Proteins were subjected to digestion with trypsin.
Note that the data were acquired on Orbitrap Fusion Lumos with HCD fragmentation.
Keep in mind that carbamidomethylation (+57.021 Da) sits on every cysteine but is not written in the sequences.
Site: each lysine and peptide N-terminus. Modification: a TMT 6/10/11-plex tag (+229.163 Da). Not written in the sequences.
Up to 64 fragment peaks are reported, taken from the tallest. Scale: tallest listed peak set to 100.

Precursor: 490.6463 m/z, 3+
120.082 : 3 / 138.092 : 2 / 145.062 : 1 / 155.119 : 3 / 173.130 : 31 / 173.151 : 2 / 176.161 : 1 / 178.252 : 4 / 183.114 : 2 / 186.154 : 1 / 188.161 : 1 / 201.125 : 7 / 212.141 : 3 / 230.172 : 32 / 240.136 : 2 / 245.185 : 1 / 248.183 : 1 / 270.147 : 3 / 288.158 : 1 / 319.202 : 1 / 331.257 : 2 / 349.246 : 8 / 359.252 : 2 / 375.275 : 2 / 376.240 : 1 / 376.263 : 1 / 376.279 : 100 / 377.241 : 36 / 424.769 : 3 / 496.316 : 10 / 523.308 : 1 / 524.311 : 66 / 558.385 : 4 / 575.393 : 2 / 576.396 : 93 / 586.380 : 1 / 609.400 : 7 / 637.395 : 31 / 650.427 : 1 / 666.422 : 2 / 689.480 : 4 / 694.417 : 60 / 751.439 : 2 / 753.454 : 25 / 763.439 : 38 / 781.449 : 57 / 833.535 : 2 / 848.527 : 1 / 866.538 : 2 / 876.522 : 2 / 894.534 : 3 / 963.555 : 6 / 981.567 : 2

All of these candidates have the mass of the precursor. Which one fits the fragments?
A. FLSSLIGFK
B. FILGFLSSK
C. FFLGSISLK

It is C, FFLGSISLK. Series b and y, matched ions: 2 for A, 2 for B and 12 for C.

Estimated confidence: very high
Fragment annotation: y1+ = 376.28, y2++ = 245.19, y3+ = 576.40, y4+ = 689.48, y6+ = 833.54, b1+ = 377.24, b2+ = 524.31, b3+ = 637.40, b4+ = 694.42, b5+ = 781.45, b6+ = 894.53, b7+ = 981.57, y1-NH3+ = 359.25, y3-H2O+ = 558.39, b5-H2O+ = 763.44, b6-H2O+ = 876.52, b7-H2O+ = 963.56, a1+ = 349.25, a2+ = 496.32, a3+ = 609.40, a4+ = 666.42, a5+ = 753.45, a6+ = 866.54, int(GS) = 145.06, int(SI-CO) = 173.13, int(SI-H2O) = 183.11, int(SI) = 201.13, int(SIS-H2O) = 270.15, int(SIS) = 288.16, Imm-F = 120.08, tag ion = 230.17